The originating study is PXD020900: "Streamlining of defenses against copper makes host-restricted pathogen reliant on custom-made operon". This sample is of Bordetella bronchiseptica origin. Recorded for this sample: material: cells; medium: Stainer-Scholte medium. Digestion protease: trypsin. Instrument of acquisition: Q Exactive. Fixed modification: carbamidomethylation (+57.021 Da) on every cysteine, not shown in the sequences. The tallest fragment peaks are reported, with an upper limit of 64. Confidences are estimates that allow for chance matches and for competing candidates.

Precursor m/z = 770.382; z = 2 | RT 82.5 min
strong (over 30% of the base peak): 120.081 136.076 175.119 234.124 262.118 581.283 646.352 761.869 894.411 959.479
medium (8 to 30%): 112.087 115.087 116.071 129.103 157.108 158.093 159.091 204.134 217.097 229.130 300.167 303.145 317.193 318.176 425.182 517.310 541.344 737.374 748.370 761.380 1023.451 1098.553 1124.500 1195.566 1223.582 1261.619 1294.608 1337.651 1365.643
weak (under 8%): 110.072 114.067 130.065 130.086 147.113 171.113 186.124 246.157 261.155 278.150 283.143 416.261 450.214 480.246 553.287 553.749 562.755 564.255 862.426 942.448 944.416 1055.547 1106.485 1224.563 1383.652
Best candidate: NFYRPTDETVAAR
Assignment confidence: secure
Next best: none
Elemental formula: C67H102N20O22
Theoretical neutral mass: 1538.7478 Da
Share of listed intensity explained: 79%
Protein: Sulfate-binding protein (sbp, A0ABR4R9Y7)
Residues: 295-307
Species: Bordetella bronchiseptica
Measured neutral mass: 1538.749 Da
Ion assignments: {"immonium R-17": 112.087, "immonium F": 120.081, "immonium Y": 136.076, "y1-18": 157.108, "y1-17": 158.093, "internal VA": 171.113, "y1": 175.119, "y2-17": 229.130, "a2": 234.124, "y2": 246.157, "b2": 262.118, "y3-17": 300.167, "y3": 317.193, "y4": 416.261, "b3": 425.182, "y9^2": 480.246, "y5": 517.310, "a4": 553.287, "b9-18^2": 553.749, "b9^2": 562.755, "b4-17": 564.255, "b4": 581.283, "y6": 646.352, "y7": 761.380, "precursor-17^2": 761.869, "y8": 862.426, "b7": 894.411, "y9-17": 942.448, "y9": 959.479, "b8": 1023.451, "y10-17": 1098.553, "b9-18": 1106.485, "b9": 1124.500, "y11-17": 1261.619, "b11": 1294.608, "a12": 1337.651, "b12": 1365.643}